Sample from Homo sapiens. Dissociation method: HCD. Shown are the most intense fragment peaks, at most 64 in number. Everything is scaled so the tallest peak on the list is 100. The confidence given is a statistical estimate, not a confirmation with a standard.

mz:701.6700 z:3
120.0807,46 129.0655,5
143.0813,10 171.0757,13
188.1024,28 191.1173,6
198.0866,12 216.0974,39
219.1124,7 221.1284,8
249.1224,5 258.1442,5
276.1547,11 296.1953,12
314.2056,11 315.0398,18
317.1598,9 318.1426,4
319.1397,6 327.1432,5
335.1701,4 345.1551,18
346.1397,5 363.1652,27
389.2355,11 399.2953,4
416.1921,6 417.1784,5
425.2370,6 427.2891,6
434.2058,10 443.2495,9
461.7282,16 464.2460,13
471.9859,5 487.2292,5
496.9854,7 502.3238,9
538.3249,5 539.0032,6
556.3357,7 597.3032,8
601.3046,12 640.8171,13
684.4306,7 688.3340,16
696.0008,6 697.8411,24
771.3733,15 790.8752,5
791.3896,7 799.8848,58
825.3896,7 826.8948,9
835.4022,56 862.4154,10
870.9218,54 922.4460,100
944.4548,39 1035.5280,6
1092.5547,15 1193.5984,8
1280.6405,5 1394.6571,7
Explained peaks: 922.4460 y8+; 799.8848 y15++; 835.4022 y16++; 870.9218 y17++; 120.0807 immonium F; 944.4548 y18++; 216.0974 b2+; 188.1024 a2+; 363.1652 b3+; 697.8411 y13++; 345.1551 b3-H2O+; 461.7282 y8++; 688.3340 y6+; 771.3733 y14++; 1092.5547 y10+; 640.8171 y12++; 464.2460 y4+; 601.3046 y5+; 198.0866 b2-H2O+; 434.2058 b4+; 862.4154 y17-NH3++; 143.0813 internal AA; 826.8948 y16-NH3++; 1193.5984 y11+; 221.1284 internal TF-CO; 597.3032 y11++; 219.1124 internal FA; 825.3896 y7+; 319.1397 internal GFN; 696.0008 precursor-NH3+++; 191.1173 internal FA-CO; 416.1921 b4-H2O+; 1035.5280 y9+; 790.8752 y15-H2O++; 249.1224 internal TF; 129.0655 internal AG; 417.1784 b4-NH3+; 487.2292 b5-H2O+; 346.1397 b3-NH3+; 1280.6405 y12+; 335.1701 a3+
Proposed sequence: NTFAAGFNSTGLPHSHSTTR
Reliability: confident, 99%
PTMs: none
Elemental formula: C90H135N29O30
Monoisotopic mass: 2101.9930 Da
Error: -2.3 ppm
From protein: Neuroligin-3 (NLGN3, Q9NZ94)
Location: 828-847
Stretches of unproven order: N1-T2, S17-R20